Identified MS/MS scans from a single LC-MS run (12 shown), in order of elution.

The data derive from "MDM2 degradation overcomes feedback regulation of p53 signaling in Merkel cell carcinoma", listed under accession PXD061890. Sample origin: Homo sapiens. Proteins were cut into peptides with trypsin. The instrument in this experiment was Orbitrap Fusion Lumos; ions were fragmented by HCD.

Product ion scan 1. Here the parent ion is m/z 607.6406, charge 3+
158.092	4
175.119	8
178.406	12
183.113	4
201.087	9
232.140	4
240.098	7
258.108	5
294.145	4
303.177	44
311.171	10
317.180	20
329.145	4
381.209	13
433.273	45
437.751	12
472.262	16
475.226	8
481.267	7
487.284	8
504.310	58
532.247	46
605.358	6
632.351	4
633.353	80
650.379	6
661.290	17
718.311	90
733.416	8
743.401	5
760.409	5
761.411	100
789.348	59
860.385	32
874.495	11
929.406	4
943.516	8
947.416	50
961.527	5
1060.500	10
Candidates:
1. (tmtpro)-QAEQLSAAGEGGDAGR, 99%
Peak annotations:
761.411 b4
718.311 y8
633.353 b3
789.348 y9
504.310 b2
947.416 y11
532.247 y6
433.273 b1
303.177 y3
860.385 y10
661.290 y7
874.495 b5
1060.500 y12
201.087 int AE
733.416 a4
475.226 y5
943.516 b6-H2O
487.284 b2-NH3
175.119 y1
240.098 int EQ-H2O
605.358 a3
743.401 b4-H2O
961.527 b6
258.108 int EQ
929.406 y11-H2O
232.140 y2
329.145 int AEQ
158.092 y1-NH3

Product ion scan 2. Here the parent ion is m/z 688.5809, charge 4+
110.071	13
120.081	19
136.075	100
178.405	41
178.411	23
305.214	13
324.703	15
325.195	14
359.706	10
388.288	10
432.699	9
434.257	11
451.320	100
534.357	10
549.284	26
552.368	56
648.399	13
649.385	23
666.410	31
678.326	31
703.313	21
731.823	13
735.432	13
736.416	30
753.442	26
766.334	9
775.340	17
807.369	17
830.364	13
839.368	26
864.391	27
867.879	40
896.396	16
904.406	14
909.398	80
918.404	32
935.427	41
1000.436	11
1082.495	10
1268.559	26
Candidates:
1. (tmtpro)-EDEEGAFGEHGSQGTYSNTK(tmtpro), 99%
Peak annotations:
136.075 imm(Y)
451.320 y1
909.398 b15-H2O(2+)
552.368 y2
935.427 b6
867.879 b14(2+)
918.404 b15(2+)
666.410 y3
678.326 b3
736.416 y4-NH3
864.391 b5
1268.559 b9
549.284 b2
753.442 y4
839.368 b13(2+)
649.385 y3-NH3
703.313 b10(2+)
120.081 imm(F)
807.369 b4
775.340 b12(2+)
324.703 y3-H2O(2+)
325.195 y3-NH3(2+)
830.364 b13-H2O(2+)
735.432 y4-H2O
648.399 y3-H2O
731.823 b11(2+)
305.214 tag ion
110.071 imm(H)
434.257 b1
1082.495 b7
534.357 y2-H2O
766.334 b12-H2O(2+)

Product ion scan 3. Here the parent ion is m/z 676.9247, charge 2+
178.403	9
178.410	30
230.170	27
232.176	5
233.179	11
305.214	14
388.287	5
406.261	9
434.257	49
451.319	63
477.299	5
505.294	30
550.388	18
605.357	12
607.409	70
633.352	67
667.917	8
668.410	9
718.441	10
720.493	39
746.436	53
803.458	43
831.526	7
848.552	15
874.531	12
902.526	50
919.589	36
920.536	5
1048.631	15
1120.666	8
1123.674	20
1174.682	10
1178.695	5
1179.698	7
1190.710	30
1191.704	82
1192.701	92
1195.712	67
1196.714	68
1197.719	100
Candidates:
1. (tmtpro)-EAQLGVK(tmtpro), 99%
Peak annotations:
607.409 y3
633.352 b3
451.319 y1
746.436 b4
902.526 b6
434.257 b1
803.458 b5
720.493 y4
919.589 y6
505.294 b2
550.388 y2
848.552 y5
305.214 tag ion
874.531 a6
605.357 a3
718.441 a4
668.410 prec-NH3(2+)
406.261 a1
667.917 prec-H2O(2+)
831.526 y5-NH3
477.299 a2

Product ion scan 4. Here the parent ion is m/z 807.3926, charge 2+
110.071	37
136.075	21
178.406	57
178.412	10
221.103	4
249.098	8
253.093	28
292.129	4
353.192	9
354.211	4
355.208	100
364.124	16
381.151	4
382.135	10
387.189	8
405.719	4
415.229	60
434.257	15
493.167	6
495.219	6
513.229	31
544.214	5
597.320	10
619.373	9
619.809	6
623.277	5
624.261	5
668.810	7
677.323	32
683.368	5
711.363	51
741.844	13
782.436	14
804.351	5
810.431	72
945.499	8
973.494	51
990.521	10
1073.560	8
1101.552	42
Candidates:
1. (tmtpro)-EYNVYQHDEL, 99%
Peak annotations:
810.431 b4
711.363 b3
973.494 b5
1101.552 b6
110.071 imm(H)
677.323 b8(2+)
513.229 y4
253.093 int HD
136.075 imm(Y)
364.124 int HDE-H2O
434.257 b1
782.436 a4
741.844 b9(2+)
382.135 int HDE
597.320 b2
945.499 a5
1073.560 a6
668.810 b8-NH3(2+)
619.809 b7(2+)
495.219 y4-H2O
683.368 a3
623.277 y5-H2O
624.261 y5-NH3
804.351 y6
544.214 int YQHD
381.151 int QHD
292.129 int YQ

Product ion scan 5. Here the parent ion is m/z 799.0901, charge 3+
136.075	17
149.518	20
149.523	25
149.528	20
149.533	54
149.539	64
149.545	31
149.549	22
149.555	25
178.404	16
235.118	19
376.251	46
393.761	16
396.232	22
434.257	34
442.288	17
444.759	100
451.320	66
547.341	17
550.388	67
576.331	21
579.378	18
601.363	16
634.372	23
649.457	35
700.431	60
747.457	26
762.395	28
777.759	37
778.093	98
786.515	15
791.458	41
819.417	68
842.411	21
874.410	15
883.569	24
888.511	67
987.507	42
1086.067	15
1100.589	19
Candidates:
1. (tmtpro)-EISIM(ox)QQC(cam)DSPHVVK(tmtpro), 99%
Peak annotations:
778.093 prec-CH4SO(3+) iso1
550.388 y2
451.320 y1
777.759 prec-CH4SO(3+)
649.457 y3
434.257 b1
747.457 b4
883.569 y5
634.372 b3
547.341 b2
442.288 y5(2+)
393.761 y4(2+)
786.515 y4

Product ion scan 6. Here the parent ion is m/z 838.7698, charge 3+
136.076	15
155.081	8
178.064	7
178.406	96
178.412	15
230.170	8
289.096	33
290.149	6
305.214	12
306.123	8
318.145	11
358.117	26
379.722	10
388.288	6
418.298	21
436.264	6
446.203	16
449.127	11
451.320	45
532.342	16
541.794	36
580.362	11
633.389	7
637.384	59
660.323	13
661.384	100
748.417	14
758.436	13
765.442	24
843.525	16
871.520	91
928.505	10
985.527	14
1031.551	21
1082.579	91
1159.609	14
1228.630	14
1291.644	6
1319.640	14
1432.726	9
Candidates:
1. (tmtpro)-INEPIC(cam)QC(cam)LPGYQGEK(tmtpro), 99%
Peak annotations:
661.384 b3
871.520 b5
1082.579 y7
637.384 y3
451.320 y1
541.794 y7(2+)
289.096 int C(cam)Q
765.442 y4
418.298 b1
1031.551 b6
446.203 int PGYQ
532.342 b2
843.525 a5
136.076 imm(Y)
1319.640 b8
1159.609 b7
985.527 y6
748.417 y4-NH3
758.436 b4
305.214 tag ion
580.362 y2
449.127 int C(cam)QC(cam)
318.145 int PGY
928.505 y5
1432.726 b9
155.081 int PG
633.389 a3
1291.644 a8

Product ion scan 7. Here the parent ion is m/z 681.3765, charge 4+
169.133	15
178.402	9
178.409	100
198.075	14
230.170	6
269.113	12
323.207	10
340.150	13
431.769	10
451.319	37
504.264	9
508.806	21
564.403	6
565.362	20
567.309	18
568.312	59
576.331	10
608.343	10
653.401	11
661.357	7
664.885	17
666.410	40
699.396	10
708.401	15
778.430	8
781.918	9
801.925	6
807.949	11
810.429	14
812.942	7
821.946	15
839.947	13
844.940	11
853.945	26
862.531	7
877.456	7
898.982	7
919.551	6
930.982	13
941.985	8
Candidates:
1. (tmtpro)-TRPWLQELSM(ox)GSPGPVTNK(tmtpro), 99%
Peak annotations:
666.410 y3
451.319 y1
853.945 b12(2+)
508.806 y7(2+)
565.362 y2
664.885 b8(2+)
708.401 b9(2+)
810.429 b11(2+)
930.982 b14(2+)
844.940 b12-H2O(2+)
608.343 b7(2+)
699.396 b9-H2O(2+)
431.769 y5(2+)
781.918 b10(2+)
862.531 y5
919.551 y6

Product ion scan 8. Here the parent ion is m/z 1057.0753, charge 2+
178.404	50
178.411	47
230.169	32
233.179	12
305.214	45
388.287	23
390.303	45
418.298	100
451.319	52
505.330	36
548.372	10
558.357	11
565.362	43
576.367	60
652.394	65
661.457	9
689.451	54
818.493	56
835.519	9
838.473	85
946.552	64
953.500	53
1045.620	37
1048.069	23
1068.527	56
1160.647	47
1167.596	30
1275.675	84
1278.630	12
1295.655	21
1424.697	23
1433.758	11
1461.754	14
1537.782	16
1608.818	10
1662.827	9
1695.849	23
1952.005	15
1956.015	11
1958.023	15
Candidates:
1. (tmtpro)-ISALEQVDDWSNK(tmtpro), 99%
Peak annotations:
418.298 b1
838.473 y4
1275.675 b9
652.394 y3
946.552 b6
576.367 b3
818.493 b5
1068.527 y6
689.451 b4
953.500 y5
451.319 y1
1160.647 b8
390.303 a1
305.214 tag ion
565.362 y2
1045.620 b7
505.330 b2
1167.596 y7
1424.697 y9
1695.849 y12
1048.069 prec-H2O(2+)
1295.655 y8
1537.782 y10
1461.754 b10
1278.630 y8-NH3
1433.758 a10
558.357 b3-H2O
1608.818 y11
548.372 a3
661.457 a4
1662.827 b12

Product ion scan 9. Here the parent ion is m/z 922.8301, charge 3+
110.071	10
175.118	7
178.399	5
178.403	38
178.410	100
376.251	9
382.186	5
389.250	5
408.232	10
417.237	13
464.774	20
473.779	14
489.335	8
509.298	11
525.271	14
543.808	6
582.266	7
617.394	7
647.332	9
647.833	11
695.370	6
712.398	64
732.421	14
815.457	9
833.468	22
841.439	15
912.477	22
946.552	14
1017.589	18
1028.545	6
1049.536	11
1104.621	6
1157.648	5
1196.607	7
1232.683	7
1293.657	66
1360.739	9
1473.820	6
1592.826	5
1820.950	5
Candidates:
1. (tmtpro)-ALQDTLASAGQIPFHAEPPETIR, 99%
Peak annotations:
1293.657 y11
712.398 y6
912.477 y8
833.468 b5
1017.589 b7
841.439 y7
525.271 y9(2+)
732.421 b4
946.552 b6
1049.536 y9
647.833 y11(2+) iso1
110.071 imm(H)
647.332 y11(2+)
815.457 b5-H2O
1360.739 b11
376.251 b1
489.335 b2
617.394 b3
1196.607 y10
582.266 int PFHAE
175.118 y1
1232.683 b10
1104.621 b8
695.370 y6-NH3
1473.820 b12
382.186 int PFH
1157.648 b9-H2O
389.250 y3

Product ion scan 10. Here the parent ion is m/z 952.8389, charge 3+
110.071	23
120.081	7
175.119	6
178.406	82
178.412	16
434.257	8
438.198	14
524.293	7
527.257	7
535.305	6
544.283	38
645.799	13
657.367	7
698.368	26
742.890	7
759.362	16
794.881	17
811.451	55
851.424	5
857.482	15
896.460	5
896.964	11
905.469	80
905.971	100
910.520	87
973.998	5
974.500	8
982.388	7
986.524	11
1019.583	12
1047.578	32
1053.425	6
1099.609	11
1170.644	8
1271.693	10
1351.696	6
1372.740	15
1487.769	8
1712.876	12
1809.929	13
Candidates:
1. (tmtpro)-ETYLVHPPQDTTALESLIPSANR, 99%
Peak annotations:
905.971 y17(2+) iso1
910.520 b5
905.469 y17(2+)
811.451 b4
544.283 y5
1047.578 b6
698.368 b3
110.071 imm(H)
1372.740 y13
857.482 y8
438.198 int PPQD
1809.929 y17
1019.583 a6
1712.876 y16
1099.609 y10
986.524 y9
896.964 y17-NH3(2+)
1271.693 y12
974.500 y18(2+) iso1
434.257 b1
1170.644 y11
1487.769 y14
524.293 b6(2+)
657.367 y6
527.257 y5-NH3
742.890 b10(2+)
535.305 b2
175.119 y1
973.998 y18(2+)
896.460 y17-H2O(2+)

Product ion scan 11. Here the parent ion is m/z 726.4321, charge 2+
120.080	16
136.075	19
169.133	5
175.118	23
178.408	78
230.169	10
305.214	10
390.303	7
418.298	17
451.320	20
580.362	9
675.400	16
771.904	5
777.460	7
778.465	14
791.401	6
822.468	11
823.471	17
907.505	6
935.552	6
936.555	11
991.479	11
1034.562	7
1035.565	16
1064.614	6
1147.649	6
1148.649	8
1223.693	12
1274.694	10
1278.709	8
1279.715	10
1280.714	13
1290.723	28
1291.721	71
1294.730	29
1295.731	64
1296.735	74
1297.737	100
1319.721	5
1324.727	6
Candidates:
1. (tmtpro)-LQEFLQTLR, 90%
Peak annotations:
175.118 y1
418.298 b1
120.080 imm(F)
675.400 b3
822.468 b4
305.214 tag ion
1034.562 y8
390.303 a1
777.460 y6
935.552 b5

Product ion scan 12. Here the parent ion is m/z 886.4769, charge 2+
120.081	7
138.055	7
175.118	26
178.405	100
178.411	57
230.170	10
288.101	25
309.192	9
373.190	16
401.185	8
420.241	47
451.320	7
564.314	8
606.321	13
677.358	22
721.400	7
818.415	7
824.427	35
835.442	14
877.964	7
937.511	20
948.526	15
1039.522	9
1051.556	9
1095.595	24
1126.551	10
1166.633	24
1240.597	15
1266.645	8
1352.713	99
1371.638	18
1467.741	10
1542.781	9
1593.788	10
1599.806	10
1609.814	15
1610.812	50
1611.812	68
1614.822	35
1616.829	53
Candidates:
1. (tmtpro)-DWAFINTNIFAR, 99%
Peak annotations:
1352.713 y11
420.241 b1
824.427 b4
175.118 y1
1166.633 y10
1095.595 y9
677.358 b3
937.511 b5
948.526 y8
835.442 y7
606.321 b2
1051.556 b6
1266.645 b8
818.415 y7-NH3
721.400 y6
120.081 imm(F)
877.964 prec-NH3(2+)